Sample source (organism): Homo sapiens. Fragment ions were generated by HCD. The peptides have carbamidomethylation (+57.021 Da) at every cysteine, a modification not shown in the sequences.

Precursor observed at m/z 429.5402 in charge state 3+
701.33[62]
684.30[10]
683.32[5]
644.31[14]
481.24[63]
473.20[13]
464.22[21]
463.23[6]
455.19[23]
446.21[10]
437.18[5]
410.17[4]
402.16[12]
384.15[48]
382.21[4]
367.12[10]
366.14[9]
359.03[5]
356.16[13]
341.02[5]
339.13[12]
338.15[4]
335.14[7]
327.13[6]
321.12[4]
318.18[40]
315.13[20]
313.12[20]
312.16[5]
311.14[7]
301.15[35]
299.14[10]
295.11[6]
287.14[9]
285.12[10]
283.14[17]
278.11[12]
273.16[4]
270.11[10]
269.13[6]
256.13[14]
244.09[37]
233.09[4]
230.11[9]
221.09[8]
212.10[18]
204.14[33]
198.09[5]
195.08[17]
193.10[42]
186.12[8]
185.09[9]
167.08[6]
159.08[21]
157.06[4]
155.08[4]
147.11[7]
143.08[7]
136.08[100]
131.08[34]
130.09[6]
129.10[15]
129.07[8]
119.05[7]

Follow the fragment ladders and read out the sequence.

The 3+ precursor at m/z 429.5402 corresponds to a neutral mass of 1285.599 Da.

y series, read from the C-terminus, beginning at water plus a proton (19.018):
y1 147.11: +128.09 = K
y2 204.14: +57.03 = G
y3 318.18: +114.04 = N
y4 481.24: +163.06 = Y
y5 644.31: +163.07 = Y
y6 701.33: +57.02 = G
Last y ion to MH+: 585.28 = a gap, left open

The b-ion series, read from the N-terminus, with a start of 1.007 (one proton):
b2 159.08: +158.07 = a gap (could be A + S, or G + T, in either order)
b3 230.11: +71.03 = A
b4 287.14: +57.03 = G
b5 402.16: +115.02 = D
b6 473.20: +71.04 = A

The complement of y 701.33 lies 113.08 from b 473.20: L/I

These steps get as far as [gap 158.07]AGDALGYYNGK, leaving the gaps open. Read L as L or I.

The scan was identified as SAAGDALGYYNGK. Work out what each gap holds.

The gap of 158.07 is SA, calculated 158.069.
The peptide's calculated mass is 1285.594 Da.

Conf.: high, 99%
Ions assigned: {"immonium Y": 136.08, "y4": 481.24, "y6": 701.33, "b5-H2O": 384.15, "internal GY-CO": 193.10, "y3": 318.18, "internal AGD": 244.09, "y3-NH3": 301.15, "a2": 131.08, "y2": 204.14, "b6-H2O": 455.19, "y4-NH3": 464.22, "b2": 159.08, "internal AAGD": 315.13, "b3-H2O": 212.10, "y1-H2O": 129.10, "y5": 644.31, "b6": 473.20, "b5": 402.16, "internal YN": 278.11, "y6-NH3": 684.30, "internal YY-CO": 299.14, "b4": 287.14, "b3": 230.11, "internal GY": 221.09, "y2-H2O": 186.12, "internal AG": 129.07, "y1": 147.11, "internal YNG": 335.14, "internal AA": 143.08, "b4-H2O": 269.13, "internal YY": 327.13, "y1-NH3": 130.09, "y4-H2O": 463.23}